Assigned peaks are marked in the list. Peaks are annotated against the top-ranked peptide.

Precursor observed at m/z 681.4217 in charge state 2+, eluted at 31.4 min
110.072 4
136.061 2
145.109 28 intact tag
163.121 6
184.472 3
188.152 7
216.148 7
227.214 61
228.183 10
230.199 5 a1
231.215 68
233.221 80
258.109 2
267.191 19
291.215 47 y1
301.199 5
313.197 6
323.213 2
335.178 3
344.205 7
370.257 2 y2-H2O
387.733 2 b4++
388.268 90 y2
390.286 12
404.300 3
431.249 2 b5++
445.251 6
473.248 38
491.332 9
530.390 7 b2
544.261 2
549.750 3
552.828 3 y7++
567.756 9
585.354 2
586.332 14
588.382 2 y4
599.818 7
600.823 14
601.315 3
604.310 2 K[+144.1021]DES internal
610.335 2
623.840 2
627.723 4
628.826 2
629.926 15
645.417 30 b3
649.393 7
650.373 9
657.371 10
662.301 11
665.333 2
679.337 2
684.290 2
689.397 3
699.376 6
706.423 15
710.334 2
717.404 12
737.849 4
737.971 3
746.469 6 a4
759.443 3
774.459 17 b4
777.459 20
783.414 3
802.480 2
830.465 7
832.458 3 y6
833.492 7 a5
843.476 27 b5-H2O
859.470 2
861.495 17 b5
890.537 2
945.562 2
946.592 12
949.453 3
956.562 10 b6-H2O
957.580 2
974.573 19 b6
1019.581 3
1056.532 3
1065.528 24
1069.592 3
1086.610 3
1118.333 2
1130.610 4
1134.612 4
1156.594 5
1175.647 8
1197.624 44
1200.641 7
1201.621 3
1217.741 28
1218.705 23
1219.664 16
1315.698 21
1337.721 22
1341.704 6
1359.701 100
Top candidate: [+144.1021]-IK[+144.1021]DESLPK[+144.1021] [very high]
Mods: an iTRAQ 4-plex tag on the N-terminus, an iTRAQ 4-plex tag on K2 and an iTRAQ 4-plex tag on K8; Chemical formula: C53[13C]9H108N13[15N]3O17; Precursor error: -0.2 ppm; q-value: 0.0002; Precursor neutral mass: 1360.829 Da; Stretches of unproven order: none

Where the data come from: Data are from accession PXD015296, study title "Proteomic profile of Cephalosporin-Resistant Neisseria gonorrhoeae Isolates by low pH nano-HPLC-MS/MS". The biological source of the sample is Neisseria gonorrhoeae. Recorded for this sample: material: cells; medium: GC agar; time: 20 h growth; extract: whole-cell lysate, tryptic peptides; itraq channels: reference strain ATCC 49226 (114) and three cephalosporin-resistant clinical isolates (115, 116, 117). Protein digestion was performed with trypsin. The mass spectrometer was Q Exactive.